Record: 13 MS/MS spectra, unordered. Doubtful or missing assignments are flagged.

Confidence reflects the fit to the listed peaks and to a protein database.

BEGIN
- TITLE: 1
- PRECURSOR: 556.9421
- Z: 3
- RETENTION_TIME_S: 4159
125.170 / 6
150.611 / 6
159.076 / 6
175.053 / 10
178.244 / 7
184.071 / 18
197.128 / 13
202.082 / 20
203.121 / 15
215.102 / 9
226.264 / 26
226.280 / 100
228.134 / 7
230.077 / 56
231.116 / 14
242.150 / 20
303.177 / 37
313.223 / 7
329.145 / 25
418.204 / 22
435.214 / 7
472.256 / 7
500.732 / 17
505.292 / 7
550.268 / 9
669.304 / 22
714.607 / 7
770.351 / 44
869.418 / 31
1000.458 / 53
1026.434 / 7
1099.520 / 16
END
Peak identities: 303.177 is y3 | 418.204 is y4 | 669.304 is y7 | 770.351 is y8 | 869.418 is y9 | 435.214 is y9(2+) | 1000.458 is y10 | 500.732 is y10(2+) | 1099.520 is y11 | 550.268 is y11(2+) | 230.077 is b2 | 329.145 is b3 | 202.082 is a2 | 159.076 is internal TG | 203.121 is internal VM-28 | 215.102 is internal DV | 228.134 is internal VGA | 231.116 is internal VM | 242.150 is internal GAL
Best match: NDVGALVMVTGGHN[+0.9840]AGR
Assignment confidence: 99%
PTMs: deamidation on N14 | Source protein: 40S ribosomal protein S4 (CHLRE_06g308250v5, A8IMP6) | Position in protein: 175-191 | Taxon: Chlamydomonas reinhardtii | Residues whose order the peaks leave open: N1-D2, G4-L6, G11-H13, A15-R17

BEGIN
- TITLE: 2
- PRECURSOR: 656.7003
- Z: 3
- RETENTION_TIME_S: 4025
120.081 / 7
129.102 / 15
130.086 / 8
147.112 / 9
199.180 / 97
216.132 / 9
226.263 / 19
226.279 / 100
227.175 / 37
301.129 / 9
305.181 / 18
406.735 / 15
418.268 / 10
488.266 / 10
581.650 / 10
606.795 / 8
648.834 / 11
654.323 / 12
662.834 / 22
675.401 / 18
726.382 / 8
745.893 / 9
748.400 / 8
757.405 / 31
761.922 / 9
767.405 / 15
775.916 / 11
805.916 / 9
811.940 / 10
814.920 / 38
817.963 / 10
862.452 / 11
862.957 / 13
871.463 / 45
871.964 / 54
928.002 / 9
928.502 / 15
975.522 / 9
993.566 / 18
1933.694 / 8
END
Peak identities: 147.112 is y1 | 305.181 is y3 | 418.268 is y4 | 675.401 is y7 | 406.735 is y8(2+) | 975.522 is y9 | 488.266 is y9(2+) | 757.405 is y14(2+) | 814.920 is y15(2+) | 871.463 is y16(2+) | 928.002 is y17(2+) | 227.175 is b2 | 993.566 is b9 | 726.382 is b13(2+) | 775.916 is b14(2+) | 129.102 is y1-18 | 130.086 is y1-17 | 216.132 is y2-18 | 748.400 is y14-18(2+) | 805.916 is y15-18(2+) | 862.452 is y16-18(2+) | 862.957 is y16-17(2+) | 767.405 is b14-17(2+) | 199.180 is a2 | 301.129 is internal YH | 871.964 is y16(2+) iso1 | 928.502 is y17(2+) iso1
Best match: LLIN[+0.9840]GRPIDYHTGVIASK
Assignment confidence: 99%
PTMs: deamidation on N4 | Source protein: Dihydrolipoyl dehydrogenase (CHLRE_01g016514v5, A0A2K3E5S1) | Position in protein: 308-325 | Taxon: Chlamydomonas reinhardtii | Residues whose order the peaks leave open: G5-D9, T12-G13, A16-S17

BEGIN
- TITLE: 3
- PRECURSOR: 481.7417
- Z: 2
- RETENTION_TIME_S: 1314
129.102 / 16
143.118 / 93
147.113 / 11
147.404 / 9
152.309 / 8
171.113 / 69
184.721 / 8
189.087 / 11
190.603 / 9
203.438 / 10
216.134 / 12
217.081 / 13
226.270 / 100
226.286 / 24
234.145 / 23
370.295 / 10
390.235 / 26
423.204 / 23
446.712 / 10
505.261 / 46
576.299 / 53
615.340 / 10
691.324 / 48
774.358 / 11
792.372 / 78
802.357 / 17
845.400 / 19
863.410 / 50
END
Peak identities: 147.113 is y1 | 234.145 is y2 | 390.235 is y4 | 505.261 is y5 | 576.299 is y6 | 691.324 is y7 | 792.372 is y8 | 863.410 is y9 | 171.113 is b2 | 129.102 is y1-18 | 216.134 is y2-18 | 774.358 is y8-18 | 845.400 is y9-18 | 423.204 is y9-18(2+) | 143.118 is a2 | 189.087 is internal TD-28 | 217.081 is internal TD
Best match: VATDAN[+0.9840]GVSK
Assignment confidence: 99%
PTMs: deamidation on N6 | Residues whose order the peaks leave open: G7-V8

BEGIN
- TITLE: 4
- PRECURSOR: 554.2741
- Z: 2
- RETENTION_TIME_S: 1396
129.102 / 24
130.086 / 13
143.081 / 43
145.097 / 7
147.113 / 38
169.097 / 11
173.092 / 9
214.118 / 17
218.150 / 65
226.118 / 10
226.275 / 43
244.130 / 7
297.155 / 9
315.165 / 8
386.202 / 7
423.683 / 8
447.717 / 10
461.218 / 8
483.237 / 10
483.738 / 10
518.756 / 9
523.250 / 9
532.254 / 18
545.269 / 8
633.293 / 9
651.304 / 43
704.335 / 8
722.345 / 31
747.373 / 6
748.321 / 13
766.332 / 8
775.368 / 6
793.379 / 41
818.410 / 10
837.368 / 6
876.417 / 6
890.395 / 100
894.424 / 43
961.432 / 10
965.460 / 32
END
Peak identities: 147.113 is y1 | 218.150 is y2 | 651.304 is y7 | 722.345 is y8 | 793.379 is y9 | 894.424 is y10 | 447.717 is y10(2+) | 965.460 is y11 | 483.237 is y11(2+) | 518.756 is y12(2+) | 143.081 is b2 | 214.118 is b3 | 315.165 is b4 | 386.202 is b5 | 890.395 is b11 | 961.432 is b12 | 129.102 is y1-18 | 130.086 is y1-17 | 633.293 is y7-18 | 704.335 is y8-18 | 775.368 is y9-18 | 876.417 is y10-18 | 297.155 is b4-18 | 545.269 is prec-18(2+) | 145.097 is internal AT-28 | 169.097 is internal AP | 173.092 is internal AT | 226.118 is internal APG | 244.130 is internal AAT | 483.738 is y11(2+) iso1
Best match: AAATAAPGAADAK with a sodium ion in place of a proton (+21.982 Da); the site is not settled
Assignment confidence: 90%
Source protein: tRNA-binding domain-containing protein (CHLRE_03g145967v5, A0A2K3DVD7) | Position in protein: 178-190 | Taxon: Chlamydomonas reinhardtii

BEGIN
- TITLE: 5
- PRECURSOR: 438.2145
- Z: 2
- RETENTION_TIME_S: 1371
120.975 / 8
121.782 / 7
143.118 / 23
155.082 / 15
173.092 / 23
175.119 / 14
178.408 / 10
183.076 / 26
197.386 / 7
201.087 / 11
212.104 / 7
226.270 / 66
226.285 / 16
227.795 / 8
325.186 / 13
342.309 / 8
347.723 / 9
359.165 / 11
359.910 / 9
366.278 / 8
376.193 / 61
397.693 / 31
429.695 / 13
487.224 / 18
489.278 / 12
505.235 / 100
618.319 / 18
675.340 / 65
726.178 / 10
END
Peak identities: 175.119 is y1 | 376.193 is y3 | 505.235 is y4 | 618.319 is y5 | 675.340 is y6 | 201.087 is b2 | 359.165 is y3-17 | 487.224 is y4-18 | 183.076 is b2-18 | 173.092 is a2
Best match: EAGLQ[+0.9840]SNR
Assignment confidence: 98%
PTMs: deamidation on Q5 | Source protein: Iron-sulfur cluster biosynthesis family (CHLRE_07g338350v5, A0A2K3DKE5) | Position in protein: 109-116 | Taxon: Chlamydomonas reinhardtii | Residues whose order the peaks leave open: E1-A2, S6-N7

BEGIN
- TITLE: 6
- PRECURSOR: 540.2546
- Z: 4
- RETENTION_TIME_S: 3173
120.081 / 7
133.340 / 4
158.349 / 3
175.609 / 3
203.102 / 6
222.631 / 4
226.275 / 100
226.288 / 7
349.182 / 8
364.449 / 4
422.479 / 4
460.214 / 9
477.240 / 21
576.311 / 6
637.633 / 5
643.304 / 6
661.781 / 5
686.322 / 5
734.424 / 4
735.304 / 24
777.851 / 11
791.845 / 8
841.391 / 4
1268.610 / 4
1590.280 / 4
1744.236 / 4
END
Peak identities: 349.182 is y3 | 477.240 is y4 | 576.311 is y5 | 686.322 is y18(3+) | 735.304 is b13(2+) | 791.845 is b14(2+) | 841.391 is b15(2+) | 460.214 is y4-17 | 661.781 is b12-18(2+)
Best match: TEELNKEVASNSELVQSSR + a calcium ion in place of two protons (+37.947 Da) (site open)
Assignment confidence: 40%

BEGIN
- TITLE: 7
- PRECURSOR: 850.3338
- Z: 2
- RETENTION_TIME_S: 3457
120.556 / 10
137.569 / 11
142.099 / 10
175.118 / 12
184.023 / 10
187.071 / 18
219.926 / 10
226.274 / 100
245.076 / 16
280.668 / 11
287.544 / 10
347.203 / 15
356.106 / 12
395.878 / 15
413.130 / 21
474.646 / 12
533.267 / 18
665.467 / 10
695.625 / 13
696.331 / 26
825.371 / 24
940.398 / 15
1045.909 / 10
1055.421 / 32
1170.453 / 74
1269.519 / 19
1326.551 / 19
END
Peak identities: 175.118 is y1 | 347.203 is y3 | 533.267 is y5 | 696.331 is y6 | 825.371 is y7 | 940.398 is y8 | 1055.421 is y9 | 1170.453 is y10 | 1269.519 is y11 | 1326.551 is y12 | 245.076 is b2 | 356.106 is b3-18 | 413.130 is b4-18 | 187.071 is internal EG
Best match: EDEGVDDDEYADTAR
Assignment confidence: 99%
PTMs: none | Source protein: Uncharacterized protein (CHLRE_05g244950v5, A8I5F7) | Position in protein: 28-42 | Taxon: Chlamydomonas reinhardtii | Peptide ends: one end was not made by the enzyme | Residues whose order the peaks leave open: E1-D2, A11-D12, T13-A14

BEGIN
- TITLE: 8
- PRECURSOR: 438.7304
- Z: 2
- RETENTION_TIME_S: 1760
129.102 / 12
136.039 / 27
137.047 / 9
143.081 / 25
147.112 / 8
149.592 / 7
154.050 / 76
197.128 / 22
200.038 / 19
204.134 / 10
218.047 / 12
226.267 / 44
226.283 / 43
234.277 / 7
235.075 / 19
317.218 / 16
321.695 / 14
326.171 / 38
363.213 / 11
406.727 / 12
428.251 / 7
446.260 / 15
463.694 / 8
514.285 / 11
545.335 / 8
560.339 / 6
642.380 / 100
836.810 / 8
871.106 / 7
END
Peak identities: 147.112 is y1 | 204.134 is y2 | 317.218 is y3 | 446.260 is y4 | 545.335 is y5 | 642.380 is y6 | 321.695 is y6(2+) | 235.075 is b2 | 129.102 is y1-18 | 428.251 is y4-18 | 406.727 is prec-64(2+) | 326.171 is internal PVE
Best match: SM[+15.9949]PVEIGK
Assignment confidence: 99%
PTMs: oxidation on M2 | Source protein: Uncharacterized protein (CHLRE_13g576400v5, A8HT91) | Position in protein: 37-44 | Taxon: Chlamydomonas reinhardtii | Peptide ends: one end was not made by the enzyme | Residues whose order the peaks leave open: S1-M2

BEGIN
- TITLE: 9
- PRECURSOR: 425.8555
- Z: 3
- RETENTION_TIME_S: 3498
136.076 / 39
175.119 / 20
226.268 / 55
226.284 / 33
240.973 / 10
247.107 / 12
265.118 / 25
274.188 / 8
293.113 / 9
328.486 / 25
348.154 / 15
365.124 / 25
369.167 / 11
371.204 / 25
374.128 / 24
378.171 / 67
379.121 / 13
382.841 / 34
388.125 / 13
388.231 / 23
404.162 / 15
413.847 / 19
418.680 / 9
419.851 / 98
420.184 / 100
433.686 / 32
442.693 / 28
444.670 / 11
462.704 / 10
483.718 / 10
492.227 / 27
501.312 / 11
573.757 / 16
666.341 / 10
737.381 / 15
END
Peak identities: 175.119 is y1 | 274.188 is y2 | 388.231 is y3 | 501.312 is y4 | 378.171 is y6(2+) | 442.693 is y7(2+) | 492.227 is y8(2+) | 328.486 is y8(3+) | 573.757 is y9(2+) | 382.841 is y9(3+) | 293.113 is b2 | 371.204 is y3-17 | 369.167 is y6-18(2+) | 433.686 is y7-18(2+) | 483.718 is y8-17(2+) | 265.118 is a2 | 419.851 is prec-18(3+) | 420.184 is prec-17(3+) | 136.076 is imm Y
Best match: EYVESELNVR plus a calcium ion in place of two protons (+37.947 Da), site not determined
Assignment confidence: 90%
Source protein: isoleucine--tRNA ligase (CHLRE_16g651750v5, A8J9F3) | Position in protein: 889-898 | Taxon: Chlamydomonas reinhardtii

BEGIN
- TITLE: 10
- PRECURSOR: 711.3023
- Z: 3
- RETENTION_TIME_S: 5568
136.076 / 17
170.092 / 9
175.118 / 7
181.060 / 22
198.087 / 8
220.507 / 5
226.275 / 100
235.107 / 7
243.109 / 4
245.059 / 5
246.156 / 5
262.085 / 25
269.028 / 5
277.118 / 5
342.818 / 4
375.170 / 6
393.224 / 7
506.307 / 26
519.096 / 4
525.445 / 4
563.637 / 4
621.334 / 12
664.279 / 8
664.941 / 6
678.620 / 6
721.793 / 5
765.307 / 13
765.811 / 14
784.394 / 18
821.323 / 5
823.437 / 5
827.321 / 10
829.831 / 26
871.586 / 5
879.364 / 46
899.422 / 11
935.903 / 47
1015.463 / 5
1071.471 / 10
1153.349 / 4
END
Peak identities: 175.118 is y1 | 246.156 is y2 | 393.224 is y3 | 506.307 is y4 | 621.334 is y5 | 784.394 is y6 | 899.422 is y7 | 1071.471 is y9 | 721.793 is y12(2+) | 765.307 is y13(2+) | 829.831 is y14(2+) | 879.364 is y15(2+) | 935.903 is y16(2+) | 262.085 is b2 | 375.170 is b3 | 827.321 is b7 | 821.323 is y14-17(2+) | 198.087 is b2-64 | 245.059 is b2-17 | 235.107 is internal YA | 136.076 is imm Y | 765.811 is y13(2+) iso1
Best match: NM[+15.9949]LVESDYAGDDYDLFAR and a sodium ion in place of a proton (+21.982 Da), position not fixed by the fragments
Assignment confidence: 90%
Source protein: Large ribosomal subunit protein uL4 C-terminal domain-containing protein (CHLRE_09g397697v5, A8J0I0) | Position in protein: 382-399 | Taxon: Chlamydomonas reinhardtii

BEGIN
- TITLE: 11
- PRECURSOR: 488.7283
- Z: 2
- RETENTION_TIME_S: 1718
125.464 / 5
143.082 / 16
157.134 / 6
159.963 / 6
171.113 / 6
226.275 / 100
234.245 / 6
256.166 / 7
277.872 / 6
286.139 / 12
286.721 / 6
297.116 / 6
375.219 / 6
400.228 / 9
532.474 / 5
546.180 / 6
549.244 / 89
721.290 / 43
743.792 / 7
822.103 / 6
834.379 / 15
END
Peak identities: 549.244 is y4 | 721.290 is y6 | 834.379 is y7 | 143.082 is b2 | 256.166 is b3 | 171.113 is internal LG | 286.139 is internal LGD
Best match: AALGDPNM[+31.9898]R
Assignment confidence: 40%

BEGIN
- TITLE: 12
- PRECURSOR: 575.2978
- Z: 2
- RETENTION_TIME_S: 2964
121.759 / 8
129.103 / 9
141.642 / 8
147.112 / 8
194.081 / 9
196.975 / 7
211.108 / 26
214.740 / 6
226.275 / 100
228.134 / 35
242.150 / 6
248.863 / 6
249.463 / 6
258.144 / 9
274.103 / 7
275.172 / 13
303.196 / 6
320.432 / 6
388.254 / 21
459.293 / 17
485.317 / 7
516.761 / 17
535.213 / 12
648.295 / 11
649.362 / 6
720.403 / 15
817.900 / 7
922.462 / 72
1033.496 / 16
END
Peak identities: 147.112 is y1 | 275.172 is y2 | 388.254 is y3 | 459.293 is y4 | 649.362 is y5 | 720.403 is y6 | 922.462 is y8 | 228.134 is b2 | 129.103 is y1-18 | 258.144 is y2-17 | 1033.496 is y9-17 | 516.761 is y9-18(2+) | 211.108 is b2-17 | 242.150 is internal LQ | 274.103 is internal SDA
Best match: VQSDAW[+3.9949]ALQK
Assignment confidence: 90%
PTMs: oxidation to kynurenine on W6 | Residues whose order the peaks leave open: V1-Q2, S3-D4

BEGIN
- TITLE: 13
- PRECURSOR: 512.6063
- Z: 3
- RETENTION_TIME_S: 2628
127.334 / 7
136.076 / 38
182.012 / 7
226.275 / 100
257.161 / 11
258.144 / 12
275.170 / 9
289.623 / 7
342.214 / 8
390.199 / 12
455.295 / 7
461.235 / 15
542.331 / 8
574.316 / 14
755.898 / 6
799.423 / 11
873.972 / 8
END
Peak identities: 275.170 is y2 | 390.199 is y3 | 461.235 is y4 | 574.316 is y5 | 342.214 is b3 | 455.295 is b4 | 542.331 is b5 | 799.423 is b7 | 257.161 is y2-18 | 258.144 is y2-17 | 136.076 is imm Y
Best match: KNVLSQEYIAN[+0.9840]QK
Assignment confidence: 98%
PTMs: deamidation on N11 | Source protein: Uncharacterized protein (CHLRE_01g011000v5, A8HP90) | Position in protein: 176-188 | Taxon: Chlamydomonas reinhardtii | Residues whose order the peaks leave open: K1-V3, Q6-E7, Q12-K13

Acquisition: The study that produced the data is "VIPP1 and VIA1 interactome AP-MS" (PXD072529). Species listed for the study: Synechocystis sp. PCC 6803 and Chlamydomonas reinhardtii. Experimental condition: extract: co-immunoprecipitation eluate, in-gel trypsin digest. The peptides come from proteins digested with trypsin. Fragmentation was carried out by HCD.